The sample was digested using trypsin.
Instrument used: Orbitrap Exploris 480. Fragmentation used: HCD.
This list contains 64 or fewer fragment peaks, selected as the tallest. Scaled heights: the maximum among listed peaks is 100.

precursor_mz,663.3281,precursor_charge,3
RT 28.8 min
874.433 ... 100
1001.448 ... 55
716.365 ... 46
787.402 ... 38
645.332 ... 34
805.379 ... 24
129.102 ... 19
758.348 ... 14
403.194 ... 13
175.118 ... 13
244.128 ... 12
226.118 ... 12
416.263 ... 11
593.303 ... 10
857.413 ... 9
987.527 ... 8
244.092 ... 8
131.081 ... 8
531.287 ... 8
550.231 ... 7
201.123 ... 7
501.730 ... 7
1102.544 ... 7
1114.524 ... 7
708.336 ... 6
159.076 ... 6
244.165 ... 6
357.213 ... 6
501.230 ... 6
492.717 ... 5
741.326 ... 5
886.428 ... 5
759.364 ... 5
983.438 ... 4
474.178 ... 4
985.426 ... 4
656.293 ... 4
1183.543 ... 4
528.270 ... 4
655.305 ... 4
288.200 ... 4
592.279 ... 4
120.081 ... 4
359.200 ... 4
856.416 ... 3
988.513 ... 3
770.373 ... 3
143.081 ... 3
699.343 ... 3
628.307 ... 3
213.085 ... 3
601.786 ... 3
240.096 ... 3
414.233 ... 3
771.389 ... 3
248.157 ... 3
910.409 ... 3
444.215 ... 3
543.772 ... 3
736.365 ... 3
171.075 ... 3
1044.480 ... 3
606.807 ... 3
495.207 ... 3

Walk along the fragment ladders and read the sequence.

The precursor at m/z 663.3281 with charge 3+ has a neutral mass of 1986.962 Da.

Starting from water plus a proton (19.018), the y series reads from the C-terminus:
y1 175.118: +156.100 = R
y2 288.200: +113.082 = L/I
y3 416.263: +128.063 = Q
y4 531.287: +115.024 = D
y5 645.332: +114.045 = N
y6 716.365: +71.033 = A
y7 787.402: +71.037 = A
y8 874.433: +87.031 = S
y9 987.527: +113.094 = L/I
y10 1102.544: +115.017 = D
Delta (MH+ - last y): 885.43 = a gap that this step does not resolve

b fragments, read from the N-terminus, starting with one proton (1.007):
b2 244.128: +243.121 = a gap consistent with D + K, or G + W, or R + S
b3 357.213: +113.085 = L/I
b4 414.233: +57.020 = G
b5 528.270: +114.037 = N
b(n) 886.428: +358.158 = a gap that this step does not resolve
b(n) 1001.448: +115.020 = D
b(n) 1114.524: +113.076 = L/I

Combined: <243.121>LGN<358.158>DLSAANDQLR. These steps give only the mass of each gap. Mass does not tell L from I, so L stands for either.

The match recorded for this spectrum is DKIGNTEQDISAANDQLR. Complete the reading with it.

243.121 = DK (calculated 243.122)
358.158 = TEQ (calculated 358.149)
The peptide's calculated mass is 1986.961 Da.

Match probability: 0.98
Marked peaks:
131.081: int SA-CO
143.081: int AA
159.076: int SA
175.118: y1
201.123: int IS
226.118: b2-H2O
244.092: int QD
244.128: b2
288.200: y2
357.213: b3
414.233: b4
416.263: y3
474.178: int TEQD
492.717: b9-NH3++
501.230: b9++
501.730: b9++ M+1
528.270: b5
531.287: y4
592.279: b11-H2O++
606.807: y11-H2O++
628.307: y5-NH3
645.332: y5
699.343: y6-NH3
716.365: y6
770.373: y7-NH3
787.402: y7
856.416: y8-H2O
857.413: y8-NH3
874.433: y8
886.428: b8
983.438: b9-H2O
987.527: y9
1001.448: b9
1102.544: y10
1114.524: b10
1183.543: b11-H2O